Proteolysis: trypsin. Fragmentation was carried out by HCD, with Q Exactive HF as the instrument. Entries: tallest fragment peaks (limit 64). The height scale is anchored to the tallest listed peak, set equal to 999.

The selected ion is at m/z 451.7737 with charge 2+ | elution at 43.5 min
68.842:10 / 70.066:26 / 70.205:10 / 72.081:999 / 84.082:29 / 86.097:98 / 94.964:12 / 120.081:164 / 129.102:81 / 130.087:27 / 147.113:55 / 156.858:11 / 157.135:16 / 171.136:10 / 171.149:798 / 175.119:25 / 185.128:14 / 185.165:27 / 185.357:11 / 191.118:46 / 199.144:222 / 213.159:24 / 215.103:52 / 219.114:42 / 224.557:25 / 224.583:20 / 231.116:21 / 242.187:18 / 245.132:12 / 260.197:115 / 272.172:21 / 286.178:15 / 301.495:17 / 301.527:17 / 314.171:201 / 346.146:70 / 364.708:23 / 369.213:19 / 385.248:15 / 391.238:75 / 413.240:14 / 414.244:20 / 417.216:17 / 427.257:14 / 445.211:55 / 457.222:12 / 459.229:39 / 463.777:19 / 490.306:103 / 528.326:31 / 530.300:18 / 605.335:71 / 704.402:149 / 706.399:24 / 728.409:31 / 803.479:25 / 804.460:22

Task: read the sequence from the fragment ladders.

Precursor m/z = 451.7737, charge = 2+, neutral mass = 901.533 Da.

y ladder from the C-terminus, baseline water + proton = 19.018:
y1 147.113: +128.095 = K
y2 260.197: +113.084 = L/I
y3 391.238: +131.041 = M
y4 490.306: +99.068 = V
y5 605.335: +115.029 = D
y6 704.402: +99.067 = V
Final y -> MH+: 198.14 = maybe V + V

b-ion ladder, read starting at the N-terminus, from a single proton (1.007):
b2 199.144: +198.137 = maybe V + V
b4 413.240: +214.096 = a mass that would fit D + V

These singly charged ions give only part of the sequence: <198.137>VDVMLK. Any L could be I.

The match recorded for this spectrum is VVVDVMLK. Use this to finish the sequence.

198.137: VV, 198.137 by calculation
Whole peptide: calculated 901.531 Da, measured 901.533.

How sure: very high, 99%
Ion assignments: 72.081 V immonium; 84.082 K-NH3 immonium; 86.097 L/I immonium; 129.102 y1-H2O; 130.087 y1-NH3; 147.113 y1; 171.149 a2; 199.144 b2; 215.103 int(VD); 231.116 int(VM); 242.187 y2-H2O; 245.132 int(ML); 260.197 y2; 314.171 int(VVD); 346.146 int(DVM); 391.238 y3; 413.240 b4; 445.211 int(VDVM); 459.229 int(DVML); 490.306 y4; 605.335 y5; 704.402 y6